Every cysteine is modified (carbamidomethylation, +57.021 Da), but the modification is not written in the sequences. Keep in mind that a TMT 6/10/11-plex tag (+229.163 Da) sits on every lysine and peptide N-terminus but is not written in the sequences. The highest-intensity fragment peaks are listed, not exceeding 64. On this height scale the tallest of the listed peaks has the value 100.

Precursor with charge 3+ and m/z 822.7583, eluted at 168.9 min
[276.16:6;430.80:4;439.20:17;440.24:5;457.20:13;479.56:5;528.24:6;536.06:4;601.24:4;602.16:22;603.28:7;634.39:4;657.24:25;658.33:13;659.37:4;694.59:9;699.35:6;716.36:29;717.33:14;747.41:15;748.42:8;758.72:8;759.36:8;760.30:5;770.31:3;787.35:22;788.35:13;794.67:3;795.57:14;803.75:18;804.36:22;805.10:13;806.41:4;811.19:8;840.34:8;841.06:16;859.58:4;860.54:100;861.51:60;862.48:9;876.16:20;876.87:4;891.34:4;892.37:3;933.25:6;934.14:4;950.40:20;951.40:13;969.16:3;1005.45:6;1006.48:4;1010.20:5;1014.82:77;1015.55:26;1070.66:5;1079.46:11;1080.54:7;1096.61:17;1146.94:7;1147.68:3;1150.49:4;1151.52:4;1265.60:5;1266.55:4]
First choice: AIGYLIPLMDAEYANYYTR (firm, 99%)
Modified residues: only the fixed ones; Precursor mass error: +1.1 ppm; Precursor neutral mass: 2465.253 Da; Stretches of unproven order: A1-Y4, P7-L8, T18-R19
Peak labels: 276.16 y2, 439.20 y3, 440.24 y3 M+1, 602.16 y4, 603.28 y4 M+1, 634.39 b4, 694.59 b11^2, 716.36 y5, 717.33 y5 M+1, 747.41 b5, 748.42 b5 M+1, 758.72 b12^2, 770.31 y6-NH3, 787.35 y6, 788.35 y6 M+1, 804.36 y13^2, 840.34 b13^2, 860.54 b6 or y14^2, 876.16 b14^2, 950.40 y7, 951.40 y7 M+1, 1005.45 b16-H2O^2, 1014.82 b16^2, 1070.66 b8, 1079.46 y8, 1080.54 y8 M+1, 1150.49 y9, 1265.60 y10, 1266.55 y10 M+1

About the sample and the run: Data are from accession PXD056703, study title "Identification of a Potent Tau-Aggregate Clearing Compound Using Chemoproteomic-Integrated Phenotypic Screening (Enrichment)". Sampled organism(s): Homo sapiens. Recorded for this sample: strain: SH-SY5Y; material: cell lysate; extract: streptavidin enrichment of probe-labelled proteins. The peptides result from digestion with trypsin. Precursors were fragmented using CID; instrument: Orbitrap Fusion Lumos. Expect fragment mass errors of up to 0.5 m/z.